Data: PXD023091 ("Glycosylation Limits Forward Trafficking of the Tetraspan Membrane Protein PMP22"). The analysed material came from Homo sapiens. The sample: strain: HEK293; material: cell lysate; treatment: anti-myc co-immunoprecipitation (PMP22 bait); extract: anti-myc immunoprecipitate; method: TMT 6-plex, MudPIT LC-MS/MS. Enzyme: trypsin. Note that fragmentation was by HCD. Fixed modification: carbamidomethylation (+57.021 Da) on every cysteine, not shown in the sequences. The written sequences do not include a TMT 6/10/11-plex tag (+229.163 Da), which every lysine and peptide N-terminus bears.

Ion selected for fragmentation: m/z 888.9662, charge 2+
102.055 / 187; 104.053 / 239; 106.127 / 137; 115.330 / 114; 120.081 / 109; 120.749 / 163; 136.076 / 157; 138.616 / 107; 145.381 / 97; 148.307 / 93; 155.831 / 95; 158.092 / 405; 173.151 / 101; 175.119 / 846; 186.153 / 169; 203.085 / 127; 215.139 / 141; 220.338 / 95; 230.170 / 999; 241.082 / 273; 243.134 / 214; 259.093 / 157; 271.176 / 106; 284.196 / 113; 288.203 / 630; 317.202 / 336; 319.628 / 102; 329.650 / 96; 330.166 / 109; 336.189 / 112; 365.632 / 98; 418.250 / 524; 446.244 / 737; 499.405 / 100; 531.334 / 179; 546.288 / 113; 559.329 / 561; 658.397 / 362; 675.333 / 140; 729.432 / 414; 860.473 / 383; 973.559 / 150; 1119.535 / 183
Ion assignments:
102.055  E immonium
104.053  M immonium
158.092  y1-NH3
175.119  y1
203.085  int AM
215.139  int EL-CO
230.170  whole tag
241.082  int EE-H2O
243.134  int EL
259.093  int EE
271.176  y2-NH3
284.196  int LVA
288.203  y2
317.202  b1
418.250  a2
446.244  b2
531.334  a3
546.288  y4
559.329  b3
658.397  b4
675.333  y5
729.432  b5
860.473  b6
973.559  b7
1119.535  y9
Ranked matches:
  SELVAMLEEEELR | near certain
Modifications: only the fixed ones | Monoisotopic mass: 1775.9178 Da | Precursor error: +0.0 ppm | Share of listed intensity explained: 81% | Bonds covered: 11 of 12 | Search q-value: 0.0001 | Protein: ADP-ribosylation factor-like protein 1 (ARL1, P40616) | Position in protein: 105-117